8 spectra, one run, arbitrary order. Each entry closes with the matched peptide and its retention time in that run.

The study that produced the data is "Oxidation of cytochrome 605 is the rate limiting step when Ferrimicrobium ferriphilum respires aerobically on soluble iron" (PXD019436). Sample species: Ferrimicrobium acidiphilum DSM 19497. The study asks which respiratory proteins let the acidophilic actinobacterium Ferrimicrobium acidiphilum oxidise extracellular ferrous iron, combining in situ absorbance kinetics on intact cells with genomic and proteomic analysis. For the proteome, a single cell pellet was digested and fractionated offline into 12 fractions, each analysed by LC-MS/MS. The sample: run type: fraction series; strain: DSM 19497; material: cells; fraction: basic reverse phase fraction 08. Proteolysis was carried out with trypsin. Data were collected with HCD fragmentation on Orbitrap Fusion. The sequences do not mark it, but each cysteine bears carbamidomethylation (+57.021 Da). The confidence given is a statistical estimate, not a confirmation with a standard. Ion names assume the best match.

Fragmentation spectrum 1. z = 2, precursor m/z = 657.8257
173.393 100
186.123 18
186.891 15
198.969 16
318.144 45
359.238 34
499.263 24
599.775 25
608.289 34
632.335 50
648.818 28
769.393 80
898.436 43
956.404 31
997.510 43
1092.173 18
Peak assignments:
359.24	y3
632.34	y6
769.39	y7
898.44	y8
997.51	y9
608.29	y10(2+)
318.14	b2
956.40	b8
599.78	y10-17(2+)
648.82	prec-18(2+)
Best candidate: VW(+31.99)VEHASDIAR
Estimated confidence: 0.90
Elution time: 22.2 minutes

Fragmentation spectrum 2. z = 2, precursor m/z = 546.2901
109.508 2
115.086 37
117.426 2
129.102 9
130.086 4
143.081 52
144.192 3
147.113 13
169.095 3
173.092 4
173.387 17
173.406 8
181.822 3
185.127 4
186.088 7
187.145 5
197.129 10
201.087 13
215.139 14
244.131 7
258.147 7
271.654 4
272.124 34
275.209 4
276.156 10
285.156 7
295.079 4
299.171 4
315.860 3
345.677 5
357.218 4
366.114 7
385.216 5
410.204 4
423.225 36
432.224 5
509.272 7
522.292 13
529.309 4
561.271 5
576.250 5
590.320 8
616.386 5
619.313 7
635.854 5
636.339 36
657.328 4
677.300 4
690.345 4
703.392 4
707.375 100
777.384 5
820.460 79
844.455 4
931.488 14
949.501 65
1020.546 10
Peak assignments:
147.11	y1
276.16	y2
423.23	y3
522.29	y4
636.34	y5
707.38	y6
820.46	y7
949.50	y8
1020.55	y9
143.08	b2
272.12	b3
385.22	b4
129.10	y1-18
130.09	y1-17
258.15	y2-18
619.31	y5-17
690.35	y6-17
345.68	y6-17(2+)
115.09	a2
244.13	a3
173.09	internal-AQ(+0.98)-28
186.09	internal-AN
201.09	internal-AQ(+0.98)
285.16	internal-ANV
299.17	internal-LAN
432.22	internal-ANVF
Best candidate: AAQ(+0.98)LANVFQ(+0.98)K
Estimated confidence: 0.99
Elution time: 29.8 minutes

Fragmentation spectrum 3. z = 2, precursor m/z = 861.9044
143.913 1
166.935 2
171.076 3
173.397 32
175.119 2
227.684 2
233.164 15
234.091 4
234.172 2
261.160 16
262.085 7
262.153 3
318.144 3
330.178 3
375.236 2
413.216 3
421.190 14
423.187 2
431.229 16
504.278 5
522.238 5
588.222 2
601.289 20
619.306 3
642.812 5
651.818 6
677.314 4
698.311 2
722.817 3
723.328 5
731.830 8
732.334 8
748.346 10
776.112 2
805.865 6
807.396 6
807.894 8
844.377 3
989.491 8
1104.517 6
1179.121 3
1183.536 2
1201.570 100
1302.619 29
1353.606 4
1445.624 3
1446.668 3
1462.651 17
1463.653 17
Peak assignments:
175.12	y1
262.15	y2
375.24	y3
504.28	y4
619.31	y5
748.35	y6
989.49	y8
1201.57	y10
601.29	y10(2+)
1302.62	y11
651.82	y11(2+)
1462.65	y12
731.83	y12(2+)
261.16	b2
421.19	b3
522.24	b4
1104.52	b9
642.81	y11-18(2+)
1445.62	y12-17
722.82	y12-18(2+)
233.16	a2
234.09	internal-CT-28
262.09	internal-CT
732.33	y12(2+) iso1
1463.65	y12 iso1
Best candidate: IFCTPDQLEDELSR
Estimated confidence: 0.99
Elution time: 35.9 minutes

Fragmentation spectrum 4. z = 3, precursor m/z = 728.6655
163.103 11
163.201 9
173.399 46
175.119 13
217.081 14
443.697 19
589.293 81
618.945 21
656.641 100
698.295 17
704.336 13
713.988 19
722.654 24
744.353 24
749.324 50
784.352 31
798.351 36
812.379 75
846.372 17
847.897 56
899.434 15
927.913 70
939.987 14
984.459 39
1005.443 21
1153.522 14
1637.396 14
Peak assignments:
175.12	y1
589.29	y5
749.32	y6
443.70	y7(2+)
812.38	y14(2+)
847.90	y15(2+)
927.91	y16(2+)
618.95	y16(3+)
984.46	y17(2+)
656.64	y17(3+)
217.08	b2
698.30	b6
798.35	b14(2+)
1005.44	b18(2+)
722.65	prec-18(3+)
Best candidate: TDICAHLQ(+0.98)LTSGHCPTTDR
Estimated confidence: 0.90
Elution time: 25.3 minutes

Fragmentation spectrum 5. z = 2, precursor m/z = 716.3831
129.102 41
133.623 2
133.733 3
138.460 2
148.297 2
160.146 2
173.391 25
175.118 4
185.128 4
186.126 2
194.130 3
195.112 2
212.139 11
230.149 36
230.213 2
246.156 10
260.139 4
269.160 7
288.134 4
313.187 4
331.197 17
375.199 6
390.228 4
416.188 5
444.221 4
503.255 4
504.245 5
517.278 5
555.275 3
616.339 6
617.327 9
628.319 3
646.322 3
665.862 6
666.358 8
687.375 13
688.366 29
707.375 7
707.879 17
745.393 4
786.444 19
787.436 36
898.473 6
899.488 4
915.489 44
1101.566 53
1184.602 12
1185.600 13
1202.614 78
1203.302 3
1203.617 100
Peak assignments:
175.12	y1
246.16	y2
375.20	y3
503.26	y4
616.34	y5
687.38	y6
786.44	y7
915.49	y8
1101.57	y9
1202.61	y10
665.86	y11(2+)
230.15	b2
331.20	b3
517.28	b4
646.32	b5
745.39	b6
898.47	y8-17
1184.60	y10-18
1185.60	y10-17
212.14	b2-18
313.19	b3-18
707.38	prec-18(2+)
707.88	prec-17(2+)
185.13	internal-AL
260.14	internal-TW-28
288.13	internal-TW
666.36	y11(2+) iso1
1203.62	y10 iso1
Best candidate: TKTWQ(+0.98)VALQEAR
Estimated confidence: 0.98
Elution time: 27.9 minutes

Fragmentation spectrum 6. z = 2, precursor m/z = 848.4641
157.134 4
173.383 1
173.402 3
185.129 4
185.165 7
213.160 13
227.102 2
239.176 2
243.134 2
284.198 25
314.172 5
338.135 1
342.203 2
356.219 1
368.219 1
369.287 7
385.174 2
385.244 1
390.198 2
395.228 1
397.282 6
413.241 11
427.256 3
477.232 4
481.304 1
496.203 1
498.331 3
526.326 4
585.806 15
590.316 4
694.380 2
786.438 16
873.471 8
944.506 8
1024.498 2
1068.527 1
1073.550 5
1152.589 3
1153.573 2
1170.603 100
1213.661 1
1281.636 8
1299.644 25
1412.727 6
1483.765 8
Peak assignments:
390.20	y4
477.23	y5
590.32	y6
786.44	y8
873.47	y9
944.51	y10
1073.55	y11
1170.60	y12
585.81	y12(2+)
1299.64	y13
1412.73	y14
1483.77	y15
213.16	b2
284.20	b3
397.28	b4
526.33	b5
1152.59	y12-18
1153.57	y12-17
1281.64	y13-18
185.17	a2
369.29	a4
498.33	a5
157.13	internal-AI-28
185.13	internal-AI
227.10	internal-EP
243.13	internal-IE
314.17	internal-AIE
385.17	internal-PEAS
413.24	internal-VAIE
Best candidate: IVAIEPEASPVLSGGQ(+0.98)K
Estimated confidence: 0.95
Elution time: 31.3 minutes

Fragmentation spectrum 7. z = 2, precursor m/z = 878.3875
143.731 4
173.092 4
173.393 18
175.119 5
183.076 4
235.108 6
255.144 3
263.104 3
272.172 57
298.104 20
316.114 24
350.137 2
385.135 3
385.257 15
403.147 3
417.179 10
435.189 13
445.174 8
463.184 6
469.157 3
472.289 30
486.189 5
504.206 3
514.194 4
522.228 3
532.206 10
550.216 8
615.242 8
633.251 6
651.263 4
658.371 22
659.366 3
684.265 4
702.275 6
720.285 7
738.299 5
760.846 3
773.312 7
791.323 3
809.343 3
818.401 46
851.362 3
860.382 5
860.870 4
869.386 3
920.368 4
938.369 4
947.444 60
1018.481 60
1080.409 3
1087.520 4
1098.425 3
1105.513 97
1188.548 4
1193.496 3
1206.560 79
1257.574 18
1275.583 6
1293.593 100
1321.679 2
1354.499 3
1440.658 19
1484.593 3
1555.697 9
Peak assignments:
175.12	y1
272.17	y2
385.26	y3
472.29	y4
658.37	y5
818.40	y6
947.44	y7
1018.48	y8
1105.51	y9
1206.56	y10
1293.59	y11
1440.66	y12
1555.70	y13
316.11	b3
463.18	b4
550.22	b5
651.26	b6
738.30	b7
938.37	b9
1484.59	b13
255.14	y2-17
1188.55	y10-18
1275.58	y11-18
183.08	b2-18
298.10	b3-18
445.17	b4-18
532.21	b5-18
633.25	b6-18
720.29	b7-18
791.32	b8-18
920.37	b9-18
1354.50	b12-17
173.09	a2
435.19	a4
869.39	prec-18(2+)
235.11	internal-FS
263.10	internal-DF
350.14	internal-DFS
Best candidate: Q(+0.98)ADFSTSAECWSLPR
Estimated confidence: 0.99
Elution time: 34.8 minutes

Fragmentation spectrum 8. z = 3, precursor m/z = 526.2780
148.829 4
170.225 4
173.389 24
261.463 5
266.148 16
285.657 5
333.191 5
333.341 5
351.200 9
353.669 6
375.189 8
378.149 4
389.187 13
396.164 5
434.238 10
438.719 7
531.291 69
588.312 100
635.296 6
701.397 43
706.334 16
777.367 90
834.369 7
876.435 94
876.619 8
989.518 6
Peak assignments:
333.19	y3
434.24	y4
531.29	y5
266.15	y5(2+)
588.31	y6
701.40	y7
351.20	y7(2+)
396.16	b5
635.30	b8
706.33	b9
353.67	b9(2+)
777.37	b10
389.19	b10(2+)
876.44	b11
438.72	b11(2+)
989.52	b12
285.66	y6-18(2+)
378.15	b5-18
Best candidate: SGGGHPAAAAVIGPTTGR
Estimated confidence: 0.99
Elution time: 20.7 minutes